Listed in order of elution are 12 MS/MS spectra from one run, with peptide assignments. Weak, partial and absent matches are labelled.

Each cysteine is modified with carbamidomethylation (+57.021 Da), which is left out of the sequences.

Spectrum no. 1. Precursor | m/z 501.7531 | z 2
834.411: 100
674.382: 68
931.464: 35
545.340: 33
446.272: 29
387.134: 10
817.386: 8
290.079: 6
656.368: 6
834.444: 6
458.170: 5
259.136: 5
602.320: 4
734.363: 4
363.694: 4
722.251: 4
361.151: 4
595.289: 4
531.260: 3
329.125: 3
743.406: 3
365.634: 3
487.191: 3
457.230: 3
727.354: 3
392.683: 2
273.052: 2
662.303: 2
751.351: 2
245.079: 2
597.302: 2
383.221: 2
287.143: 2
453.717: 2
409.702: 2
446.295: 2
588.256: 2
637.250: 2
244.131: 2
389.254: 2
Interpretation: APCEVGITR
Confidence in the match: 99%
Alternatives: none close
Peak identities: 259.136 (y2-NH3), 290.079 (internal CE), 329.125 (b3), 387.134 (internal PCE), 389.254 (y3), 446.272 (y4), 457.230 (y8-H2O(2+)), 458.170 (b4), 545.340 (y5), 656.368 (y6-H2O), 674.382 (y6), 817.386 (y7-NH3), 834.411 (y7), 931.464 (y8)

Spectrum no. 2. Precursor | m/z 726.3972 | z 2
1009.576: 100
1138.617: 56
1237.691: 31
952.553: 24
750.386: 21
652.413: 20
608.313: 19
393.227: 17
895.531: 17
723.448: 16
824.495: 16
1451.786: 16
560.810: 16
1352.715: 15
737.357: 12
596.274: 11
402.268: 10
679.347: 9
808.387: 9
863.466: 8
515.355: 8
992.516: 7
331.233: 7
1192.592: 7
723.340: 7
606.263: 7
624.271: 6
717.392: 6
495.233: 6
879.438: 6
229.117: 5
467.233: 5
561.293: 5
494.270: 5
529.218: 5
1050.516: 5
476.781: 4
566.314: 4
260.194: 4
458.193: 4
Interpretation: VDVEGGATAHIAALK
Confidence in the match: 99%
Alternatives: none close
Peak identities: 229.117 (internal VE), 260.194 (y2), 331.233 (y3), 402.268 (y4), 476.781 (y10(2+)), 515.355 (y5), 560.810 (y12-H2O(2+)), 652.413 (y6), 717.392 (p-H2O(2+)), 723.448 (y7), 824.495 (y8), 895.531 (y9), 952.553 (y10), 1009.576 (y11), 1050.516 (b11), 1138.617 (y12), 1192.592 (b13), 1237.691 (y13), 1352.715 (y14), 1451.786 (p)

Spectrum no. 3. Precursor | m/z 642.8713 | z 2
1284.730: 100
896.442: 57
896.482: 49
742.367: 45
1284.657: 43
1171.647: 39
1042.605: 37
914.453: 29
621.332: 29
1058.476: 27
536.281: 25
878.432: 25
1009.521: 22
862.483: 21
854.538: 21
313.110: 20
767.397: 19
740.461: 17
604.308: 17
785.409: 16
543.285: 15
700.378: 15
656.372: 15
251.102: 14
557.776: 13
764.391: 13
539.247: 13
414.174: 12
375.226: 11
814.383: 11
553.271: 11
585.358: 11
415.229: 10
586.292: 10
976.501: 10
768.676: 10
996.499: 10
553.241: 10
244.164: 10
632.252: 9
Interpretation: LEGMLRPLVEK
Confidence in the match: 99%
Alternatives: none close
Peak identities: 375.226 (y3), 585.358 (y5), 700.378 (b6), 854.538 (y7), 1042.605 (y9), 1171.647 (y10), 1284.730 (p)

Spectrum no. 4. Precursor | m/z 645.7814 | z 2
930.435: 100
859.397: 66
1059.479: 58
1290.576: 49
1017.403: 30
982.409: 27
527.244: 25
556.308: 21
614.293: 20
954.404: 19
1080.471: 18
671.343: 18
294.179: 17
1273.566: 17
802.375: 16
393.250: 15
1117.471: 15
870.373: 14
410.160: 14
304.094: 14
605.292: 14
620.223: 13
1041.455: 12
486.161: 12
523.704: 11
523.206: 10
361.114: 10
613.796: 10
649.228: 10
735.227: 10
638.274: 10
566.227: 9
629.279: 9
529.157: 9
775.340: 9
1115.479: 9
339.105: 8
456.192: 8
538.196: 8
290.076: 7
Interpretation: ACEAGMDYVFK
Confidence in the match: 99%
Alternatives: none close
Peak identities: 294.179 (y2), 304.094 (internal GMD), 361.114 (b3), 393.250 (y3), 556.308 (y4), 620.223 (b6), 671.343 (y5), 735.227 (b7), 802.375 (y6), 859.397 (y7), 930.435 (y8), 1041.455 (y9-H2O), 1059.479 (y9)

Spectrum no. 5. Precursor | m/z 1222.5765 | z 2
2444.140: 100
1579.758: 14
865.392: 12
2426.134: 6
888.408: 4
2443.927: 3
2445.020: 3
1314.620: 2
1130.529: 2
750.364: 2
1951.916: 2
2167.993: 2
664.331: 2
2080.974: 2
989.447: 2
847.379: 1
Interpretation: YLSEGLSDPPAPVETPQEEETR
Confidence in the match: 90%
Alternatives: none close
Peak identities: 750.364 (b7), 847.379 (b8-H2O), 865.392 (b8), 888.408 (y7), 989.447 (y8), 1130.529 (b11), 1314.620 (y11), 1579.758 (y14), 1951.916 (y18), 2080.974 (y19), 2167.993 (y20), 2444.140 (p)

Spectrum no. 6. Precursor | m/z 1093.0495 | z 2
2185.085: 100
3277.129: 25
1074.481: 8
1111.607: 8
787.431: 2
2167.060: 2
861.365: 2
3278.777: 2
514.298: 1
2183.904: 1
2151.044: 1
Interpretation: LGCSLDQSNVPNISSVQAPAK
Confidence in the match: 60%
Alternatives: another sequence or form, probability 40%
Peak identities: 514.298 (y5), 787.431 (y8), 861.365 (b8), 1074.481 (b10), 1111.607 (y11), 2185.085 (p)

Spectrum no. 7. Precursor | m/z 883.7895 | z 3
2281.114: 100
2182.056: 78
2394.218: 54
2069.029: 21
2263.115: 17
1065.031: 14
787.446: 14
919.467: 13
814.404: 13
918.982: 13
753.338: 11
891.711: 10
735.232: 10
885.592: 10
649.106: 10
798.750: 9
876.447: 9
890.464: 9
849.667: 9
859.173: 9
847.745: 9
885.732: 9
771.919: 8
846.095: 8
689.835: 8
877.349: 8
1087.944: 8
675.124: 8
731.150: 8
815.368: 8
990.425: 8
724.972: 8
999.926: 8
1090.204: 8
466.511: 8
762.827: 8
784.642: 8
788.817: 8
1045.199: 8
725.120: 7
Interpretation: AAIIVDETSSTGNAHAPNIFASLPPR
Confidence in the match: 60%
Alternatives: another sequence or form, probability 40%
Peak identities: 787.446 (y7), 918.982 (y18(2+)), 2182.056 (y21), 2263.115 (b23-H2O), 2281.114 (b23), 2394.218 (y23)

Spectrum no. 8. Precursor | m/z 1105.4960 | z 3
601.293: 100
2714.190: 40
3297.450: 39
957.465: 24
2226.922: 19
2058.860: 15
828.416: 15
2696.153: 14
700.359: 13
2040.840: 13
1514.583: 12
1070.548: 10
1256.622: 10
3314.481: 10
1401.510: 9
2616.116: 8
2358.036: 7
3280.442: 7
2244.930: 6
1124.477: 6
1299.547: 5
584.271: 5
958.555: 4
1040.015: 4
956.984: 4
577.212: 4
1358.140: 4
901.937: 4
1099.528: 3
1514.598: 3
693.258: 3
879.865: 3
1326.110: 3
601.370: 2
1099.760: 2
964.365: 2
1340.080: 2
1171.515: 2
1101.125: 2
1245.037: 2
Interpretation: DGSTTDSNGQM[Oxidation]QYLLESNTWIEQVPNENK
Confidence in the match: 90%
Alternatives: none close
Peak identities: 577.212 (b6), 584.271 (y5-NH3), 601.293 (y5), 700.359 (y6), 828.416 (y7), 957.465 (y8), 1070.548 (y9), 1256.622 (y10), 1326.110 (y22(2+)), 1401.510 (b13), 1514.598 (b14), 2040.840 (b19-H2O), 2058.860 (b19), 2226.922 (b20-H2O), 2244.930 (b20), 2358.036 (b21), 2696.153 (b24-H2O), 2714.190 (b24), 3314.481 (p)

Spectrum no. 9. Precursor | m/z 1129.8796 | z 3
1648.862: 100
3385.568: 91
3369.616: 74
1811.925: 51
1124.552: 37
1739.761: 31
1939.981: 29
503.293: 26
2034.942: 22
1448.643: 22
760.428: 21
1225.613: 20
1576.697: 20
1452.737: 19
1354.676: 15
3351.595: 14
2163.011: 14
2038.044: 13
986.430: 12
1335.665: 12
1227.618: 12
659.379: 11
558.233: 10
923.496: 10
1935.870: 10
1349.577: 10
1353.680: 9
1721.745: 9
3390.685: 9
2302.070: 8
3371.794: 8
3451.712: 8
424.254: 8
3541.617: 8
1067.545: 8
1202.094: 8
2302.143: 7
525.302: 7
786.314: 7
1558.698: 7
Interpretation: WNEQGGNSLTDFVQYPVVQTGGSYTGVSQLR
Confidence in the match: 99%
Alternatives: none close
Peak identities: 424.254 (internal PVVQ), 503.293 (y4), 525.302 (internal PVVQT), 558.233 (b4), 659.379 (y6), 760.428 (y7), 786.314 (b7), 923.496 (y8), 986.430 (b9), 1067.545 (y10), 1225.613 (y12), 1335.665 (y13-H2O), 1349.577 (b12), 1353.680 (y13), 1448.643 (b13), 1452.737 (y14), 1558.698 (b14-H2O), 1576.697 (b14), 1648.862 (y16), 1721.745 (b15-H2O), 1739.761 (b15), 1811.925 (y17), 1935.870 (b17), 1939.981 (y18), 2034.942 (b18), 2163.011 (b19)

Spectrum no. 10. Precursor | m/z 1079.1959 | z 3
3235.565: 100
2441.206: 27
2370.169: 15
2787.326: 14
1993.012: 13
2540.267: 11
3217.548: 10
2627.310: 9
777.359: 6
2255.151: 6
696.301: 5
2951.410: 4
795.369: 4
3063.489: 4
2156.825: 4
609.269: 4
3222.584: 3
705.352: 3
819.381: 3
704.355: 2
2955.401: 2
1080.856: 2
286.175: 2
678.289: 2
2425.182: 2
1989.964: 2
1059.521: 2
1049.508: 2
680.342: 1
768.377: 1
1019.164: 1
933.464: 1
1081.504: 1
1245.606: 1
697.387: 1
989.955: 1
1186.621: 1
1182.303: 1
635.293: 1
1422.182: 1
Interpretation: ATLYCSVADVYPASHLQIQWLDGETELR
Confidence in the match: 99%
Alternatives: none close
Peak identities: 286.175 (b3), 609.269 (b5), 678.289 (b6-H2O), 680.342 (y11(2+)), 696.301 (b6), 704.355 (y6), 777.359 (b7-H2O), 795.369 (b7), 819.381 (y7), 1059.521 (b19(2+)), 1989.964 (b18), 1993.012 (y17), 2255.151 (y19), 2370.169 (y20), 2441.206 (y21), 2540.267 (y22), 2627.310 (y23), 2787.326 (y24), 3063.489 (y26), 3235.565 (p)

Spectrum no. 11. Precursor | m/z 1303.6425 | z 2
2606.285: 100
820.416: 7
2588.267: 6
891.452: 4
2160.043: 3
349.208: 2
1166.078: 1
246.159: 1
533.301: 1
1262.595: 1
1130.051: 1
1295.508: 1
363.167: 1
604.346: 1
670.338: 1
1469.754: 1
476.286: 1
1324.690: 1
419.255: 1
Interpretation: IYAVGVGDIEDELNNLASEASTVAR
Confidence in the match: 90%
Alternatives: none close
Peak identities: 246.159 (y2), 533.301 (y5), 604.346 (y6), 820.416 (y8), 891.452 (y9), 1130.051 (y22(2+)), 2160.043 (y21), 2606.285 (p)

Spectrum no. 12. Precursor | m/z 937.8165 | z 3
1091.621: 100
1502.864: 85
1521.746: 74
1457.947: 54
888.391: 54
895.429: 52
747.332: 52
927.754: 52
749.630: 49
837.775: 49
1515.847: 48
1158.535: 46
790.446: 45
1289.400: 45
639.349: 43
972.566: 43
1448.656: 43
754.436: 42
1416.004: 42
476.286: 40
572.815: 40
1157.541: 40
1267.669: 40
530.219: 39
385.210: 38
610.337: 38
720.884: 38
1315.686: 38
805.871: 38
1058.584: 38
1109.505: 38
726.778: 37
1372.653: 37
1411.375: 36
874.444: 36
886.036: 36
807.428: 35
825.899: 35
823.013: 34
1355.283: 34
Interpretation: ANTENMNIFFSPLGIATSLAMLSLGAK
Confidence in the match: 60%
Alternatives: another sequence or form, probability 40%
Peak identities: 530.219 (b5), 572.815 (y12-H2O(2+)), 790.446 (y8), 888.391 (b8), 972.566 (y10-H2O), 1091.621 (y11)

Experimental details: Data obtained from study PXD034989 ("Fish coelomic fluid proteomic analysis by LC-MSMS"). The sample was digested using trypsin. Spectrometer: timsTOF Pro.